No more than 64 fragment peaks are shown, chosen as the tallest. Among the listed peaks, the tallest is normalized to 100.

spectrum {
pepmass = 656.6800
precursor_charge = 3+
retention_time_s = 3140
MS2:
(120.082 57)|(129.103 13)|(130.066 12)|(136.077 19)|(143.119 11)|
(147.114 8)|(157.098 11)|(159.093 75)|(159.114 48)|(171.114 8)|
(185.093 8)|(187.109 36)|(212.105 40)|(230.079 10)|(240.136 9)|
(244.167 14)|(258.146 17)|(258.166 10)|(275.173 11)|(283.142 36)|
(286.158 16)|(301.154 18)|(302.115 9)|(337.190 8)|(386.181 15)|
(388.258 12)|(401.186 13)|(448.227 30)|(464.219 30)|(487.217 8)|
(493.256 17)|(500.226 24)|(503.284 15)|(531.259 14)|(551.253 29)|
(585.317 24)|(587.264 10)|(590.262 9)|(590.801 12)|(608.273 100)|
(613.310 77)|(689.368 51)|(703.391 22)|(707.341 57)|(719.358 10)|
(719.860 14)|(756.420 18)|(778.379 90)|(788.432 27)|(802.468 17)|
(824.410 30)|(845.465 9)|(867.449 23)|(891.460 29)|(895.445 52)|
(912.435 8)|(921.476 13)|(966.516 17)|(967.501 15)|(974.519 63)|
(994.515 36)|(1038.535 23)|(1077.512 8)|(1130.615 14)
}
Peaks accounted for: 147.114 is y1 +K, 275.173 is y2 +Q, 388.258 is y3 +I, 503.284 is y4 +D, 689.368 is y5 +W, 788.432 is y6 +V, 974.519 is y7 +W, 386.181 is b3 +RND, 500.226 is b4 +N, 613.310 is b5 +I, 824.410 is b7 +PN, 895.445 is b8 +A, 448.227 is b8^2, 994.515 is b9 +V, 590.801 is b10^2 +W, 129.103 is y1-H2O, 258.146 is y2-NH3, 585.317 is a5, 867.449 is a8, 966.516 is a9, 283.142 is int. PNA, 401.186 is int. VWD, 587.264 is int. WVWD, 159.093 is W immonium
Peptide matches:
1) RNDNIPNAVWVWDIQK (prob. 0.99)
Mods: none; Taxon: Homo sapiens; Precursor neutral mass: 1967.018 Da

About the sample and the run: Origin (species): Homo sapiens. Spectra were acquired by HCD fragmentation.